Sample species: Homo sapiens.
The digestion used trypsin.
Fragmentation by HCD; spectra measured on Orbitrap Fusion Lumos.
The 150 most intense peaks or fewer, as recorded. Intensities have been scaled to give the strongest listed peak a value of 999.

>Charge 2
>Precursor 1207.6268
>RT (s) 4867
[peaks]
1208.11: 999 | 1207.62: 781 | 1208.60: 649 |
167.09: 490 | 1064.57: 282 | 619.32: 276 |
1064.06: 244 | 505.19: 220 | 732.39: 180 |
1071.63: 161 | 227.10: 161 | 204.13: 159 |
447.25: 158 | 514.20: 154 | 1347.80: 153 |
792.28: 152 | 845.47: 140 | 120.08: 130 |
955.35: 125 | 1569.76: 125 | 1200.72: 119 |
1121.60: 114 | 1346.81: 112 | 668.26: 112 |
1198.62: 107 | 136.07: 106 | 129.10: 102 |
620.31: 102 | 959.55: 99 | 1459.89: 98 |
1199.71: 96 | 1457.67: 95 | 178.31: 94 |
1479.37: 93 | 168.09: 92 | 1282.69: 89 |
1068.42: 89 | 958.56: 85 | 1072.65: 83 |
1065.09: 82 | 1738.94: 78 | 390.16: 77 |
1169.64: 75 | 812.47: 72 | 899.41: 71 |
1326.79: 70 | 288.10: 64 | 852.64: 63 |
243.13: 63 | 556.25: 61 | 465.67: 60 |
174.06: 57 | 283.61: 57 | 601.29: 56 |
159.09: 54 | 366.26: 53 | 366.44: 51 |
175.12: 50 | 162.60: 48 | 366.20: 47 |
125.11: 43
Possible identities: {"(+42.01)-MNPEYDYLFKLLLIGDSGVGK": "90%"}
Modifications: acetylation on the N-terminus
Chemical formula: C112H172N24O33S
Calculated monoisotopic mass: 2413.2239 Da
Bond coverage: 13 of 20
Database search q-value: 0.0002
Measured neutral mass: 2413.239 Da
Order not shown by the fragments: P3-E4, Y5-D6, F9-K10, G15-D16, S17-V19, G20-K21
Fragment assignments: 619.32: y7, 1064.06: y19(2+), 505.19: internal-PEYD, 732.39: y8, 1071.63: y11, 227.10: internal-PE, 204.13: y2, 447.25: y5, 514.20: b4, 792.28: b6, 845.47: y9, 120.08: imm F, 955.35: b7, 1569.76: b12, 1346.81: y13, 668.26: internal-PEYDY, 1198.62: p-H2O(2+), 136.07: imm Y, 129.10: y1-H2O, 1459.89: y14, 1068.42: b8, 958.56: y10, 390.16: internal-PEY, 288.10: b2, 174.06: b1, 601.29: y7-H2O